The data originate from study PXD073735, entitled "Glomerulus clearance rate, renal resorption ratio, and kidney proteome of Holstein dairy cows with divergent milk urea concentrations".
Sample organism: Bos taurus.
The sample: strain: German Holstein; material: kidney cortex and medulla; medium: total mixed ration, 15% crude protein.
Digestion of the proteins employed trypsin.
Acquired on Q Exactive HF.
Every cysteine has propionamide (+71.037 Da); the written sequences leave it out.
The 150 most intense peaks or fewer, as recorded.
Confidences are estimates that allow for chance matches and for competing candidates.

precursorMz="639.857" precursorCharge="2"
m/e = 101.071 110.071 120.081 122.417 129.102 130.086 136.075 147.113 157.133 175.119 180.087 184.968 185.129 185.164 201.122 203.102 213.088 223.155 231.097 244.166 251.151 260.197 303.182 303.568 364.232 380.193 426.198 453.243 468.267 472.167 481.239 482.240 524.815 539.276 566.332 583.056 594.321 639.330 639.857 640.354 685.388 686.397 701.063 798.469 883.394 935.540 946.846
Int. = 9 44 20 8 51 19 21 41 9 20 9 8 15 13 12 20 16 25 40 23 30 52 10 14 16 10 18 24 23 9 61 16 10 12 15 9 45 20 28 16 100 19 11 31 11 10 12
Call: TELHIPNVDLK
Conf.: firm, 99%
Modifications: none; Chemical formula: C57H95N15O18; Theoretical neutral mass: 1277.6980 Da; Bonds covered: 6 of 10; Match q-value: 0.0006; Protein's organism: Bos taurus; Precursor neutral mass: 1277.699 Da
Identified fragments: 147.113 -> y1 +K; 260.197 -> y2 +L; 685.388 -> y6; 798.469 -> y7 +I; 935.540 -> y8 +H; 468.267 -> y8^2; 524.815 -> y9^2 +L; 231.097 -> b2 +TE; 481.239 -> b4 +LH; 594.321 -> b5 +I; 129.102 -> y1-H2O; 130.086 -> y1-NH3; 213.088 -> b2-H2O; 203.102 -> a2; 453.243 -> a4; 566.332 -> a5; 639.857 -> precursor^2; 223.155 -> int(LH-CO); 251.151 -> int(LH); 364.232 -> int(LHI); 380.193 -> int(ELH); 426.198 -> int(PNVD); 110.071 -> immonium H; 482.240 -> b4 13C; 640.354 -> precursor^2 13C; 686.397 -> y6 13C